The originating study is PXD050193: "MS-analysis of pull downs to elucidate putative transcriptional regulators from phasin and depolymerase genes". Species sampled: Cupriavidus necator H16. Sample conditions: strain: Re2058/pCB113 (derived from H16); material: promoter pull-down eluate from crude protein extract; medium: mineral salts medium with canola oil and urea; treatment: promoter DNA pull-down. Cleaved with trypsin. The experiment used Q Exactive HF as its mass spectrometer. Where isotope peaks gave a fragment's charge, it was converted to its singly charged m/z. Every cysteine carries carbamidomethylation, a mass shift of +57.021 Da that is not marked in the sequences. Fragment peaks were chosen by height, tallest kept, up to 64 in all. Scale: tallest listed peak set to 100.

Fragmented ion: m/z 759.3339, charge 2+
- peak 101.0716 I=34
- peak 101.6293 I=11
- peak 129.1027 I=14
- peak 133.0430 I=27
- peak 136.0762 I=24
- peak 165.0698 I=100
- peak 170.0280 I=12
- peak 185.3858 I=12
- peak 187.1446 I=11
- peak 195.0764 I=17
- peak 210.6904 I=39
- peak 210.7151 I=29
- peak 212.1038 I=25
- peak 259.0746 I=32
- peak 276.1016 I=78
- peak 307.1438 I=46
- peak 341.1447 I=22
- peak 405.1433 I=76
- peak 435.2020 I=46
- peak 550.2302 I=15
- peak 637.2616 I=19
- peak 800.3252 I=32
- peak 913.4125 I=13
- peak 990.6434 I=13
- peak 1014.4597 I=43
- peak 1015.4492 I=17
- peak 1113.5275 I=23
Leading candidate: M[+15.9949]QEVTIYSDGACK (very strong, 99%)
Molecular formula: C62H100N16O24S2
Cleavages seen: 9 of 12
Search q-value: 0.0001
From protein: Ribonuclease H (rnhA, Q0K8W6)
Organism: Cupriavidus necator
Stretches of unproven order: M1-Q2, G10-A11, C12-K13
Identified fragments:
m/z 101.0716: Imm-Q
m/z 129.1027: y(1)-H2O
m/z 133.0430: Imm-C(cam)
m/z 136.0762: Imm-Y
m/z 212.1038: b(2)-CH4SO
m/z 259.0746: b(2)-NH3
m/z 276.1016: b(2)
m/z 307.1438: y(2)
m/z 341.1447: b(3)-CH4SO
m/z 405.1433: b(3)
m/z 435.2020: y(4)
m/z 550.2302: y(5)
m/z 637.2616: y(6)
m/z 800.3252: y(7)
m/z 913.4125: y(8)
m/z 1014.4597: y(9)
m/z 1113.5275: y(10)